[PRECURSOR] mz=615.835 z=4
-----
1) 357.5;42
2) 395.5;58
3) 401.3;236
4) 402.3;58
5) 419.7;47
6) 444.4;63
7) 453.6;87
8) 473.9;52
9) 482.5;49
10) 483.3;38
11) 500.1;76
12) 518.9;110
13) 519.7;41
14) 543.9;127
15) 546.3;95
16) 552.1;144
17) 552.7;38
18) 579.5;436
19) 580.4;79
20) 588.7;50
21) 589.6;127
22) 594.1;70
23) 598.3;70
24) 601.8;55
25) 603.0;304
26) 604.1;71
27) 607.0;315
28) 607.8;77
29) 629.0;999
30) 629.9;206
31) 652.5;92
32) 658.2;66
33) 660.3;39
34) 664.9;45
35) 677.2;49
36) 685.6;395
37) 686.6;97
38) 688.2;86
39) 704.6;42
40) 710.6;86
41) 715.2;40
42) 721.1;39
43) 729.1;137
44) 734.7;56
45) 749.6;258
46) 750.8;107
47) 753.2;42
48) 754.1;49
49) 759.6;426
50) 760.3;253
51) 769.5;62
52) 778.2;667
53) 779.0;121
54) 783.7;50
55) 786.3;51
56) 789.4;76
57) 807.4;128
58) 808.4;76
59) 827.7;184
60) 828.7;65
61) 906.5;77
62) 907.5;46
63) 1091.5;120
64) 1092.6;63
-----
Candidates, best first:
1. LAFTGSTEVGQIVAQAAAQSNLKR [very high, 99%]
Share of listed intensity explained: 57%; Measured neutral mass: 2459.311 Da
Peak assignments: 629.0 -> y12^2; 778.2 -> y15^2; 579.5 -> y11^2; 759.6 -> y22^3; 685.6 -> y13^2; 603.0 -> b12^2; 749.6 -> y14^2; 827.7 -> y16^2; 552.1 -> y16^3; 807.4 -> b8; 543.9 -> y10^2; 1091.5 -> b11; 652.5 -> b13^2; 688.2 -> b14^2; 710.6 -> y21^3; 906.5 -> b9; 789.4 -> b8-H2O; 808.4 -> b8 isotope; 1092.6 -> b11 isotope; 907.5 -> b9 isotope; 660.3 -> b7-H2O

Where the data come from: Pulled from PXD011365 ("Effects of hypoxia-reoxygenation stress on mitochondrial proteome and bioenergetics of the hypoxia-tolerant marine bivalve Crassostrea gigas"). Origin (species): Magallana gigas. Recorded for this sample: material: gill mitochondria; extract: phosphoprotein-enriched mitochondrial proteins. The digestion used trypsin. Fragments were measured at unit resolution, so match them within 0.5 m/z.